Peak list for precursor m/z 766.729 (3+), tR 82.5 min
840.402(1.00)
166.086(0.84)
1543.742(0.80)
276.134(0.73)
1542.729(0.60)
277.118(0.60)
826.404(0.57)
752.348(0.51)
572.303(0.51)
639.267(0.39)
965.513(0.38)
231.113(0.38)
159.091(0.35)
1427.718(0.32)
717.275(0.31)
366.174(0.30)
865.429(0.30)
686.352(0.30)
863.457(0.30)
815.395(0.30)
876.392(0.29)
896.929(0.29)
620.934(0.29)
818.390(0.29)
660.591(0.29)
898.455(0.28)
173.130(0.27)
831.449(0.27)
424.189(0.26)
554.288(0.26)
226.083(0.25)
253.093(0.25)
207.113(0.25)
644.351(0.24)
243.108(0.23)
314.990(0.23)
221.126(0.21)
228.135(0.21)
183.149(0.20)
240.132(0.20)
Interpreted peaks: 166.086 y1, 572.303 b6, 686.352 b7, 1427.718 b14, 1542.729 b15, 840.402 b16^2, 896.929 b17^2, 276.134 y2-H2O, 277.118 y2-NH3, 240.132 b2-H2O, 554.288 b6-H2O, 366.174 int(LDH), 1543.742 b15+i
Match: KEGGSINQQVDSALDHLLVQF, probability 90%
Calculated mass: 2297.1652 Da | Cleavages seen: 7 of 20 | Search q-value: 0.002 | Precursor neutral mass: 2297.165 Da

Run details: This sample is of Madurella mycetomatis origin. Mycelia grown 7 days in iron-deplete medium, ground in liquid nitrogen, SDS lysis, FASP tryptic digest; 250 ng peptides on Dionex RSLCnano with Q Exactive, 2 h 13 min gradient, Top15 DDA; Proteome Discoverer search. Conditions of this sample: strain: MM55; material: mycelia; treatment: iron limitation; time: 7 days; medium: iron-deplete yeast nitrogen base with glucose and glutamine, pH 6.5; extract: SDS lysate, FASP tryptic digest. Protease for the digest: trypsin. Precursors were fragmented using HCD; instrument: Q Exactive.